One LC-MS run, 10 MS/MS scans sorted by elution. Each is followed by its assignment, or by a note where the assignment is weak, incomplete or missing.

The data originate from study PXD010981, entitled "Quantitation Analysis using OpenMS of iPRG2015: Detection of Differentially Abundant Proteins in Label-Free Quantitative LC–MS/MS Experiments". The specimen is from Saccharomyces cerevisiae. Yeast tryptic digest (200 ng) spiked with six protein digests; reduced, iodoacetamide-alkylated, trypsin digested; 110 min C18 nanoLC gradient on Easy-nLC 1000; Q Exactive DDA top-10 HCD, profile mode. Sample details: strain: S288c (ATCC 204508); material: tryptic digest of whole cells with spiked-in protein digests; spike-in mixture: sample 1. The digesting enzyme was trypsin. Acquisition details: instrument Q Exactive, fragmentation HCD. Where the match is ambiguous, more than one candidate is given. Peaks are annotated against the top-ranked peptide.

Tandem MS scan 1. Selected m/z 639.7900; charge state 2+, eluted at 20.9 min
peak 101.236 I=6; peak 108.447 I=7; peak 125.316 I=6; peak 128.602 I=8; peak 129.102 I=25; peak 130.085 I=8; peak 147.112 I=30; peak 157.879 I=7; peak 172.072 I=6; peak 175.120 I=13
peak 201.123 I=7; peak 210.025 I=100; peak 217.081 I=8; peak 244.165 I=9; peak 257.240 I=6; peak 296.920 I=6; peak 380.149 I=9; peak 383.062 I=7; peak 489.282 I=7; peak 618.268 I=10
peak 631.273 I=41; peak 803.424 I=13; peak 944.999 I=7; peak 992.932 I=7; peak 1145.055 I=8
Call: unknown

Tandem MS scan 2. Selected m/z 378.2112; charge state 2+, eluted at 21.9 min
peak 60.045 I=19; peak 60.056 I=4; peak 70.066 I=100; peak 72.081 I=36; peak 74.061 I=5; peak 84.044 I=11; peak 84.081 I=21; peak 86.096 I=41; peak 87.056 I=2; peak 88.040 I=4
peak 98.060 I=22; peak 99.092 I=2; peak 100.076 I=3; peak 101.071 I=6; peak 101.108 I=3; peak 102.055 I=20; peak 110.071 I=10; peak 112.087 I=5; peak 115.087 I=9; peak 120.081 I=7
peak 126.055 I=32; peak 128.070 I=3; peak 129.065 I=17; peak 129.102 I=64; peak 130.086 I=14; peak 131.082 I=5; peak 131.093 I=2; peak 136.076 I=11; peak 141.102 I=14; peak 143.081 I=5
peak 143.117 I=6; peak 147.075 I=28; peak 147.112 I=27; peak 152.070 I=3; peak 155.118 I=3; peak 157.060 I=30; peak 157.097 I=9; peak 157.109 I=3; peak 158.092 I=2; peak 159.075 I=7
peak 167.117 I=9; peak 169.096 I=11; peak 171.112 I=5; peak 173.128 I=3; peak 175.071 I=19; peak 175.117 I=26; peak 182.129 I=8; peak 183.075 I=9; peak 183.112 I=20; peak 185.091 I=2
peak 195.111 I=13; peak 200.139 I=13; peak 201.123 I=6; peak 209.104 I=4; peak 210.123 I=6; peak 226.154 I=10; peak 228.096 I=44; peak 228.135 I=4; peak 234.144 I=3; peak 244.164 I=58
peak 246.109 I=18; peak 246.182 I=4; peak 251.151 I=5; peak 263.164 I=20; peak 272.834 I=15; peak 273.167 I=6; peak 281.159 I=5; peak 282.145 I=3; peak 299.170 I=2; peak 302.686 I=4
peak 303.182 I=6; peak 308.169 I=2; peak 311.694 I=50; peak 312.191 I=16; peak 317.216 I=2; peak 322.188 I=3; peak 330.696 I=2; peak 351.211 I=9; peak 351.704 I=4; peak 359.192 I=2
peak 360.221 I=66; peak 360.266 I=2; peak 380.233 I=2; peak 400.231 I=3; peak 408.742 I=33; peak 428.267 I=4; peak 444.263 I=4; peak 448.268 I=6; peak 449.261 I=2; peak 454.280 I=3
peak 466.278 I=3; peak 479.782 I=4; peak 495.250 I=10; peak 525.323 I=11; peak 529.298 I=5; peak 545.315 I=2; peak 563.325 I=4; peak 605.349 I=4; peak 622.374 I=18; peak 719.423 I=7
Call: not identified

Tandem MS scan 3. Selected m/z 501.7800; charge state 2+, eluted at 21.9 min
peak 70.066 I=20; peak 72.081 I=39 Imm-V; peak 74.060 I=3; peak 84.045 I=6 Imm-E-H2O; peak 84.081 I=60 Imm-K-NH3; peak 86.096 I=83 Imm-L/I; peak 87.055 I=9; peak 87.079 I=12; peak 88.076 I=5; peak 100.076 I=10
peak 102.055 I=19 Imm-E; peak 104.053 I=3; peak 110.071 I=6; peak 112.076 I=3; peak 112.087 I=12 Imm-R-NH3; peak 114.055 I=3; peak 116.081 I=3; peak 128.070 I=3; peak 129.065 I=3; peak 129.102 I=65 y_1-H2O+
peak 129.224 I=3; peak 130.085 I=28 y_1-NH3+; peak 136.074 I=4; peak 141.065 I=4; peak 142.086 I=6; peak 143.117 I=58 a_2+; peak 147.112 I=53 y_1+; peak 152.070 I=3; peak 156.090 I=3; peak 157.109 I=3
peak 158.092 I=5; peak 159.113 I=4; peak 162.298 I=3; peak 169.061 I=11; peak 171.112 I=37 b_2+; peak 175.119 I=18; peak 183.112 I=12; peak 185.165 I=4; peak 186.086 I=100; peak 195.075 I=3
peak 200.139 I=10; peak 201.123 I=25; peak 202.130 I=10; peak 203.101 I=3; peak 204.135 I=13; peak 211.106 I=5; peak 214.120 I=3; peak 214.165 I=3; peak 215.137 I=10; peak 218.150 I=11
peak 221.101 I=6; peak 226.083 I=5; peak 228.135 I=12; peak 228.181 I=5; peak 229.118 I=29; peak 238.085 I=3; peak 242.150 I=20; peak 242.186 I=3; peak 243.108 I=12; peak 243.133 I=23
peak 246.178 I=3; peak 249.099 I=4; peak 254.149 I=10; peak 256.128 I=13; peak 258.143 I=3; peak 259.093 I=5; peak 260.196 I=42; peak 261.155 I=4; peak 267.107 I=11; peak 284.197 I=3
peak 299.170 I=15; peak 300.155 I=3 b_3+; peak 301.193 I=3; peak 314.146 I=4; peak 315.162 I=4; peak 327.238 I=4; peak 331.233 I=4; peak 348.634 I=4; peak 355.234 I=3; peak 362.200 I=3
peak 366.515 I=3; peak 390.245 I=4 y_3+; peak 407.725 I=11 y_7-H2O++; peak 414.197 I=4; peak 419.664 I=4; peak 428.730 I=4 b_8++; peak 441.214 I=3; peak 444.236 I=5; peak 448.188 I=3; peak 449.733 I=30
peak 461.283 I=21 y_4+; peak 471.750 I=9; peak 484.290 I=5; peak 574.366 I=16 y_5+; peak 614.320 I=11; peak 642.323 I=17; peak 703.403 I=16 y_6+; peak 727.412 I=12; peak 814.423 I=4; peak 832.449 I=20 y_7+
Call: AVEEIASRK
Assignment confidence: 0.80
Alternatives: none of these - 0.20

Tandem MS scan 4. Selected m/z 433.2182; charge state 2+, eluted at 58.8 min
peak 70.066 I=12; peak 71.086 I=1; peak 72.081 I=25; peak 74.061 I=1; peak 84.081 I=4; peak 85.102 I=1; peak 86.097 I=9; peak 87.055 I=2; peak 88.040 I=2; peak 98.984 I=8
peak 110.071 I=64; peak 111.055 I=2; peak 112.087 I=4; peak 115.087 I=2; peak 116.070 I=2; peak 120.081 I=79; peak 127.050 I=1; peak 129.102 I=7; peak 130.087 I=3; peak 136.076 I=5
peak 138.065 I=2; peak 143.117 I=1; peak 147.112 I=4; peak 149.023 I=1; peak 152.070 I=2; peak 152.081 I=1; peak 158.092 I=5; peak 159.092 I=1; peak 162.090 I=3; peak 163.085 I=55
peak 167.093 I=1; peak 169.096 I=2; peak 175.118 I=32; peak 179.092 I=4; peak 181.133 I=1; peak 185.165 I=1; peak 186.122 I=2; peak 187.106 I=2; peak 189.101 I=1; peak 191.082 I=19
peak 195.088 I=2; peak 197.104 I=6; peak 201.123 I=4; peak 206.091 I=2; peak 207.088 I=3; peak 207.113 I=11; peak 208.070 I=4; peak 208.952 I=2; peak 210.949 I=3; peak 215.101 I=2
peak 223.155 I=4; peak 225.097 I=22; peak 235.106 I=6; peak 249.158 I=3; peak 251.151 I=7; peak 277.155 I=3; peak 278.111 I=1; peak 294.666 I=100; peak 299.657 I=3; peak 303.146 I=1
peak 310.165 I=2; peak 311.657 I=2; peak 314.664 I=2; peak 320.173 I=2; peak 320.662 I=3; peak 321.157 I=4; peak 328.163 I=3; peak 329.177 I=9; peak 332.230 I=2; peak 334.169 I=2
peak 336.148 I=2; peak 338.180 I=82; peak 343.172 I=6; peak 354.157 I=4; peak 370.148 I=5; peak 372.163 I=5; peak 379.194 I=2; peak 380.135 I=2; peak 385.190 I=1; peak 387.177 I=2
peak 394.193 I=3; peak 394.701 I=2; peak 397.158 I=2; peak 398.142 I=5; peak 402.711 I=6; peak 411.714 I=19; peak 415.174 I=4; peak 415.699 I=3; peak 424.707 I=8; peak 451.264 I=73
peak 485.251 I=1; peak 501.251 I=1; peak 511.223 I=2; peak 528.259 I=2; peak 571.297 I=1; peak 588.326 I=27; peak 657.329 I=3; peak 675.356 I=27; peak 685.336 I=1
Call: none found

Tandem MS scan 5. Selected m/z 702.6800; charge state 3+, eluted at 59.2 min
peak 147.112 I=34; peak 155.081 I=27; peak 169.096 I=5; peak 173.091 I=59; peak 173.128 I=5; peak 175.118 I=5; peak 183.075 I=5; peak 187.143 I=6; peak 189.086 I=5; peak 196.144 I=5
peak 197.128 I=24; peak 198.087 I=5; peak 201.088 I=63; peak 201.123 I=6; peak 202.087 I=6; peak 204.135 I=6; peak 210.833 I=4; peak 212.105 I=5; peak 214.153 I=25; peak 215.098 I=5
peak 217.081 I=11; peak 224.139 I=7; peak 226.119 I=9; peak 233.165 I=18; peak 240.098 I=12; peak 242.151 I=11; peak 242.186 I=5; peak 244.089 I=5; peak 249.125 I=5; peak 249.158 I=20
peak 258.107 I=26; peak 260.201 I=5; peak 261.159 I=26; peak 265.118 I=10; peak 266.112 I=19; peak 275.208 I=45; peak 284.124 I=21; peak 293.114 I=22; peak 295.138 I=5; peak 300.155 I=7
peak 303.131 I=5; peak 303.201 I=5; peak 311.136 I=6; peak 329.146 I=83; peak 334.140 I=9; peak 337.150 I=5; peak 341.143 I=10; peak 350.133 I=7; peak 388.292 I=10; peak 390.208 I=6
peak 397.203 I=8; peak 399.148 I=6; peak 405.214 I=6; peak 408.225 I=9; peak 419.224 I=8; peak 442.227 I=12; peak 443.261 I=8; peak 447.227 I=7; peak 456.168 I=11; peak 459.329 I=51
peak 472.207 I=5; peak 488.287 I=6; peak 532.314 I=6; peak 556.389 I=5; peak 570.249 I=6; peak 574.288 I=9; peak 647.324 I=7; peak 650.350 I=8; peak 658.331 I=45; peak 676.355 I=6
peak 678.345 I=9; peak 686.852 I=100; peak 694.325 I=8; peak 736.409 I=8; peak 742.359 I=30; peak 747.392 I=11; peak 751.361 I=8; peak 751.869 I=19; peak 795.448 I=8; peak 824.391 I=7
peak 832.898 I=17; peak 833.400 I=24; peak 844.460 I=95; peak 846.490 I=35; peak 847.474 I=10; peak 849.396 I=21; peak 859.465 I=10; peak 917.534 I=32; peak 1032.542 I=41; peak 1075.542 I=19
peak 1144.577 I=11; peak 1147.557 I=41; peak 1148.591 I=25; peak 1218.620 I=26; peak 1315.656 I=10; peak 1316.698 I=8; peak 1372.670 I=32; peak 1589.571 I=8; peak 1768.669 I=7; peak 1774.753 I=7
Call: unassigned

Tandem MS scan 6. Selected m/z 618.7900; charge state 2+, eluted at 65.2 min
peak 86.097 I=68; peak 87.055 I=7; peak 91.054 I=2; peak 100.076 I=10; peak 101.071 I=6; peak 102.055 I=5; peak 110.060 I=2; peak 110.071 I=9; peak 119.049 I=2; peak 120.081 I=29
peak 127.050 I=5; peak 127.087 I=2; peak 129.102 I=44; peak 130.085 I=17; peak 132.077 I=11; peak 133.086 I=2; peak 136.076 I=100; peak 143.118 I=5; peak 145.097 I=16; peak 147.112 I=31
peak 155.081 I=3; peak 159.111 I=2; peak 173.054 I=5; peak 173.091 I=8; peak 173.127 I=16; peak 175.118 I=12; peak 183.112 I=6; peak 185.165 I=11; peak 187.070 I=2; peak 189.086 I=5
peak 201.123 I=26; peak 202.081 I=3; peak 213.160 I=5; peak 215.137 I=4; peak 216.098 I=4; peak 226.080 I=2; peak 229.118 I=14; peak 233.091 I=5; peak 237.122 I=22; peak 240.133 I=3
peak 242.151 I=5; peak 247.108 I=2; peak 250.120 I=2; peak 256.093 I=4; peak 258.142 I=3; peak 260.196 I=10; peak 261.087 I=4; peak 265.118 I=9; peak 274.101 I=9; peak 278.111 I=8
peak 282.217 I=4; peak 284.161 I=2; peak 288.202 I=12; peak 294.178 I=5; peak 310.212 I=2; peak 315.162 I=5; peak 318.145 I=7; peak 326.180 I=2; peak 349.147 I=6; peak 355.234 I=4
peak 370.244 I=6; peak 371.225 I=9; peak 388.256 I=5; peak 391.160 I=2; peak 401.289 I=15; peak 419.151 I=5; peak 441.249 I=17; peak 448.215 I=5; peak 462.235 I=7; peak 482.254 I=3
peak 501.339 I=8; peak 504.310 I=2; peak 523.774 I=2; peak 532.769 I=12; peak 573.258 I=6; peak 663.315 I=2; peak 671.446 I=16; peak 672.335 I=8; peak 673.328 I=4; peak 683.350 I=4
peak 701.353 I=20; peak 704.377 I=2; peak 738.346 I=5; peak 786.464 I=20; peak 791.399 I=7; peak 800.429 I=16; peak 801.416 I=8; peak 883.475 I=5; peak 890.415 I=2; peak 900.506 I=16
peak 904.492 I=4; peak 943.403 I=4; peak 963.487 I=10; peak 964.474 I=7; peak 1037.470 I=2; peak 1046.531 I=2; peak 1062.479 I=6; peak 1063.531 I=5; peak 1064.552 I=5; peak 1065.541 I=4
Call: unknown

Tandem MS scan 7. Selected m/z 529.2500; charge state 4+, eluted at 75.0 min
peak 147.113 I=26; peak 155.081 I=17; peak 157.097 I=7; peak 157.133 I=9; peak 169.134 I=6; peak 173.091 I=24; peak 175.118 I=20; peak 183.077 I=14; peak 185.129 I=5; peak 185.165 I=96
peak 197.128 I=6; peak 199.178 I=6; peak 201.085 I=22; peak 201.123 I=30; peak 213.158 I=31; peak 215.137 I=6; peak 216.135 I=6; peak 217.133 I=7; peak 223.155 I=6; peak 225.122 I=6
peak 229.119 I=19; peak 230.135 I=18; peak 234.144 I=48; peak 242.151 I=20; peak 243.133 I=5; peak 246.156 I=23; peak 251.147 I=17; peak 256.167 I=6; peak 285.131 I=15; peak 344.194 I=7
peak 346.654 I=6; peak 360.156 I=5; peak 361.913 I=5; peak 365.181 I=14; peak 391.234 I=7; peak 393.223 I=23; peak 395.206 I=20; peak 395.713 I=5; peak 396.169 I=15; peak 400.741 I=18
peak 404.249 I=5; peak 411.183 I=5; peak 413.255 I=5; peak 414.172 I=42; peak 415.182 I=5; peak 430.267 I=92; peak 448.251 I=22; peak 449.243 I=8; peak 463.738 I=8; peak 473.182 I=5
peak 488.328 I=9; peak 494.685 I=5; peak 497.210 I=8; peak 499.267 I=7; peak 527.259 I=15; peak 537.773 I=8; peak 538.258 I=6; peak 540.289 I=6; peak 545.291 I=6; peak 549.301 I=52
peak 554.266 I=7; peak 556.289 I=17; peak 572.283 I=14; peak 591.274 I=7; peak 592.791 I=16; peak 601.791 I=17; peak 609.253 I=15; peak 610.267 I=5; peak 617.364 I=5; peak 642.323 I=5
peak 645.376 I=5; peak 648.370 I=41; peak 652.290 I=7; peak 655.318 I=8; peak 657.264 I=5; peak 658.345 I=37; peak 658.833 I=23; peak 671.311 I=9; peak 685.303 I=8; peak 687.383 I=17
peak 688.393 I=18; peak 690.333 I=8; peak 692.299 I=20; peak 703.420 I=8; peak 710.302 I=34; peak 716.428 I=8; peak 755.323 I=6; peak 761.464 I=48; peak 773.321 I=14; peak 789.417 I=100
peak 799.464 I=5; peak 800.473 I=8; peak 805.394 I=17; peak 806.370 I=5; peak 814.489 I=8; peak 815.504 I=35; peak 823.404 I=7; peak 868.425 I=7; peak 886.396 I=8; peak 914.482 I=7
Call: unassigned

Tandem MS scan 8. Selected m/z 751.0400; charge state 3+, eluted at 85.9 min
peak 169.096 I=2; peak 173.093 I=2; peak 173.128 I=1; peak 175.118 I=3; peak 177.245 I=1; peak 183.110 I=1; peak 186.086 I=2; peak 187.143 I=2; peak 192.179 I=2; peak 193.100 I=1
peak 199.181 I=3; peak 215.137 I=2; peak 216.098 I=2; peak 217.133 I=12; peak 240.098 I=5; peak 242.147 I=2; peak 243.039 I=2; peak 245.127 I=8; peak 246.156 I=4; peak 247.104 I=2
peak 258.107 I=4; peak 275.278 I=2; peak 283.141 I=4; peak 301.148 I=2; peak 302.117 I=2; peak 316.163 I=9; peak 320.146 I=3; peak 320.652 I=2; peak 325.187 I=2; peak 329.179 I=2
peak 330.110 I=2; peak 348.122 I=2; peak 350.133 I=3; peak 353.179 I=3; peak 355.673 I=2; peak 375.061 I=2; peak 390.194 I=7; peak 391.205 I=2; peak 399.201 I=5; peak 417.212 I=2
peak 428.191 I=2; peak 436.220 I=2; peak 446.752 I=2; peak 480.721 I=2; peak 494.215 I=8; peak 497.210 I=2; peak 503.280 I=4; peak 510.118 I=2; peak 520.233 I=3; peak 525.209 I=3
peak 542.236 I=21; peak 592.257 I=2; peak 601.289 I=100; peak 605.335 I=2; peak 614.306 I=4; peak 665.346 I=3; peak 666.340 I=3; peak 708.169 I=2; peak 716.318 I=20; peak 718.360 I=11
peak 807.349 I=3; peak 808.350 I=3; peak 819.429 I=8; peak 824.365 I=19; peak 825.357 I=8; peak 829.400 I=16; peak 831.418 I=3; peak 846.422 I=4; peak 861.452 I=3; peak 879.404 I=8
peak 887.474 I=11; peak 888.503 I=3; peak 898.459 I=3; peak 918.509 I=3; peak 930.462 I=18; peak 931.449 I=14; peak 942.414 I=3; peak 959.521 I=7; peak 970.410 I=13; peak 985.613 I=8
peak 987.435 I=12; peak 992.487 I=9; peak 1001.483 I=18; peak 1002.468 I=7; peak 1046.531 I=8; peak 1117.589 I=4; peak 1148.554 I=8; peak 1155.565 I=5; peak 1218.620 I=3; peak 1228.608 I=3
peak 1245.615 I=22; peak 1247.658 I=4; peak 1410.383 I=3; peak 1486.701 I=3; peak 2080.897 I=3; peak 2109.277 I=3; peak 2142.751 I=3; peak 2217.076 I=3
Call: not identified

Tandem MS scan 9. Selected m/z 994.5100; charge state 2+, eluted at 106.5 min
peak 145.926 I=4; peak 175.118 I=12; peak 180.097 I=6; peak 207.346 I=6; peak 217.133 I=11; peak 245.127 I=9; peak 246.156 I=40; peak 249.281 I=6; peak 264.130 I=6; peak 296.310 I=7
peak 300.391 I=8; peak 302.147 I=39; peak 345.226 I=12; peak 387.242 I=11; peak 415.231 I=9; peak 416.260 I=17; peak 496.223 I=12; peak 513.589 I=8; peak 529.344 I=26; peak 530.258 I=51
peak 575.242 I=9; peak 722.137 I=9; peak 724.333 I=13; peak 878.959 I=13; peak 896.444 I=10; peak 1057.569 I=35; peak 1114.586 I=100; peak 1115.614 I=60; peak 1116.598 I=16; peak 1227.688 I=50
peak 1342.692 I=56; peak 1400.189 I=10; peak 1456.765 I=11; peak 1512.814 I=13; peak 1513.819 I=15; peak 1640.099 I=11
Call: no peptide assigned

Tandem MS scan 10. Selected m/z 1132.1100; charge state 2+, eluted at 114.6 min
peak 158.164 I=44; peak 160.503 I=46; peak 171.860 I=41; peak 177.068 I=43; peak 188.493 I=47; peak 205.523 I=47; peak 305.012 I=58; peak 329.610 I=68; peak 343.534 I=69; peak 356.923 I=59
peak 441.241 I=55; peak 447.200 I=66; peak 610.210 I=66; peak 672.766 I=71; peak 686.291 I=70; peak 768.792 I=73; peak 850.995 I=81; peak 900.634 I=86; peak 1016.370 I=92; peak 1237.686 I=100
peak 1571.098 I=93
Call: no peptide assigned